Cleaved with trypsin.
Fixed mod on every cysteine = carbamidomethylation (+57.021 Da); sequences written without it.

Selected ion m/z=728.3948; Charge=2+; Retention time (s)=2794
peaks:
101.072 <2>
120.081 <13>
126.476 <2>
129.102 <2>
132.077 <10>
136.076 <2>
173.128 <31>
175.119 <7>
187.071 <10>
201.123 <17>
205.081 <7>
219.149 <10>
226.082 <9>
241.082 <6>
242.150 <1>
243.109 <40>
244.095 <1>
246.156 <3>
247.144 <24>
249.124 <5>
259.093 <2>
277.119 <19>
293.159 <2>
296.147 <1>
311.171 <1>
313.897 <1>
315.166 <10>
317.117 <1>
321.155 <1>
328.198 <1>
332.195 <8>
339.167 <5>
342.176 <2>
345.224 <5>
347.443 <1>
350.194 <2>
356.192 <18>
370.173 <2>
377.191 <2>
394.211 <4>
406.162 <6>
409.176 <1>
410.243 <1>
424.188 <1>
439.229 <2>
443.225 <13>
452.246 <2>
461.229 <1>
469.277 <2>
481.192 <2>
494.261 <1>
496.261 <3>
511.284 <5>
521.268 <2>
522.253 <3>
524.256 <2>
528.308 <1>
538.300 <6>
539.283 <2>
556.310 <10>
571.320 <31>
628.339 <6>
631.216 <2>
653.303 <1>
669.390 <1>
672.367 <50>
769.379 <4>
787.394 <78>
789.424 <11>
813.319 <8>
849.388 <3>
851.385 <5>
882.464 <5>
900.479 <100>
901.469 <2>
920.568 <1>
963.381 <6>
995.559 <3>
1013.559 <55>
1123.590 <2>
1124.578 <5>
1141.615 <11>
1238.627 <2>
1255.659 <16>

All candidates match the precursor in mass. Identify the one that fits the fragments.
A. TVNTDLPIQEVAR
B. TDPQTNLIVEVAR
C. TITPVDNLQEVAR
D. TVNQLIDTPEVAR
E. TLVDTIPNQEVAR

It's D: TVNQLIDTPEVAR. A count of matched b and y ions gives 9 for A, 3 for B, 3 for C, 16 for D and 3 for E.

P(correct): 0.99
Fragment matches:
| m/z | ion |
|---|---|
| 175.119 | y1 |
| 246.156 | y2 |
| 345.224 | y3 |
| 571.320 | y5 |
| 672.367 | y6 |
| 787.394 | y7 |
| 900.479 | y8 |
| 1013.559 | y9 |
| 1141.615 | y10 |
| 1255.659 | y11 |
| 628.339 | y11^2+ |
| 201.123 | b2 |
| 315.166 | b3 |
| 443.225 | b4 |
| 556.310 | b5 |
| 669.390 | b6 |
| 328.198 | y3-NH3 |
| 769.379 | y7-H2O |
| 882.464 | y8-H2O |
| 995.559 | y9-H2O |
| 1238.627 | y11-NH3 |
| 538.300 | b5-H2O |
| 539.283 | b5-NH3 |
| 173.128 | a2 |
| 242.150 | int. QL |
| 243.109 | int. NQ |
| 342.176 | int. VNQ |
| 356.192 | int. NQL |
| 469.277 | int. NQLI |
| 101.072 | imm Q |